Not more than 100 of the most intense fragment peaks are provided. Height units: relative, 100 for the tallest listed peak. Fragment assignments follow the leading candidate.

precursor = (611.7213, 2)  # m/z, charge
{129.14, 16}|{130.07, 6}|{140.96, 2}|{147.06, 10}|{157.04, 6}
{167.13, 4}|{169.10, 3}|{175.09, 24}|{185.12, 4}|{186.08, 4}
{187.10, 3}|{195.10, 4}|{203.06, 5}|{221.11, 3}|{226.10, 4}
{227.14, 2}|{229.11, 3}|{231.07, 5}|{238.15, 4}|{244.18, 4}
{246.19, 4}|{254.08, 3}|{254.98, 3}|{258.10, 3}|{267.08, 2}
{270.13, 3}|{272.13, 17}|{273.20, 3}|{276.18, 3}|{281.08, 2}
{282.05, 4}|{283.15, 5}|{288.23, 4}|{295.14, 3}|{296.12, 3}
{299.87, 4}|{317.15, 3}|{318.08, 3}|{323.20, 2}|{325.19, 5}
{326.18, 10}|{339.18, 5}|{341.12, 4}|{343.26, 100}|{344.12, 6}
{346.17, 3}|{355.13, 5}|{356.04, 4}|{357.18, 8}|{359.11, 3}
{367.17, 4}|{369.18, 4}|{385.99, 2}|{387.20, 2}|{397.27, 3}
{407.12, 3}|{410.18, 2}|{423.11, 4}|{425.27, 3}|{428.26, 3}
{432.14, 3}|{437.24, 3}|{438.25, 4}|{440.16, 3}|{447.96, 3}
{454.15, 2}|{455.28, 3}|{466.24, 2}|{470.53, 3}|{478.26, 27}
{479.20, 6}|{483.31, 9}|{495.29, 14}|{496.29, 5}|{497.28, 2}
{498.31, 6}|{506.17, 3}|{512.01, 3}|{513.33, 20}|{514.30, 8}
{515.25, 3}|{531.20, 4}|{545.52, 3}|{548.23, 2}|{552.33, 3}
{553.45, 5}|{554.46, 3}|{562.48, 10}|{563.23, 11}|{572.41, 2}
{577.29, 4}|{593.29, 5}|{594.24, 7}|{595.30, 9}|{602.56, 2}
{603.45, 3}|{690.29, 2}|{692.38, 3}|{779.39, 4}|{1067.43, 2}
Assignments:
175.09 → y1 +R
272.13 → y2 +P
359.11 → y3 +S
595.30 → y5 +VH
231.07 → b2 +DD
157.04 → y1-H2O
478.26 → y4-H2O
577.29 → y5-H2O
692.38 → y6-H2O
779.39 → y7-H3PO4
203.06 → a2
318.08 → a3
563.23 → precursor-H3PO4²⁺
Match: DDDS[Phospho]DVHSPR
How sure: 50%
Lower-ranked matches: DDDSDVHS[Phospho]PR, 50%
The peaks do not settle the modification site.
Organism: Mus musculus

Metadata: Organism of origin: Mus musculus. Measured on Orbitrap Fusion Lumos. Expect fragment mass errors of up to 0.5 m/z.